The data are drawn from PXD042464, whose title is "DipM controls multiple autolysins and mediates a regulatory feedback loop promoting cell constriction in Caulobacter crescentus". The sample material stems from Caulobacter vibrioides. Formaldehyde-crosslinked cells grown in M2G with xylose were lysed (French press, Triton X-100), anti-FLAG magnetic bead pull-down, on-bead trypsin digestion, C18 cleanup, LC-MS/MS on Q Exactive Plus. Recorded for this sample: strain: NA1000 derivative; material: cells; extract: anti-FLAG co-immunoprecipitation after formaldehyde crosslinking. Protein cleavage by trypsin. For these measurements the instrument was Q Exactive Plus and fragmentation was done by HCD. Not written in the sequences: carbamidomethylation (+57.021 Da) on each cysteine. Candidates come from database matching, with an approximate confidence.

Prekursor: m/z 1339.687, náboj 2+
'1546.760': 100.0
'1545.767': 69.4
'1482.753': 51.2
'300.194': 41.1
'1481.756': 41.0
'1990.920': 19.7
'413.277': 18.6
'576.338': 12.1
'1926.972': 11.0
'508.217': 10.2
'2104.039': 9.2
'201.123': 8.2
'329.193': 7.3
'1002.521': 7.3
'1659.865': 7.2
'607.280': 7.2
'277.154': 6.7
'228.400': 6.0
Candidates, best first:
* SLVLYIDDTLPNAEETALLVDM[Oxidation]AR	fairly confident
Backbone bonds with an ion: 7 of 23 | Protein: Soluble lytic murein transglycosylase SdpA (sdpA, A0A0H3C7P1) | Residues: 463-486 | Neutral mass: 2677.359 Da
Fragment matches: 508.217: y4; 607.280: y5; 1545.767: y14; 201.123: b2; 300.194: b3; 413.277: b4; 576.338: b5; 329.193: y3-CH4SO; 1481.756: y14-CH4SO; 1002.521: b9-H2O; 277.154: int(LY); 1482.753: y14-CH4SO+i; 1546.760: y14+i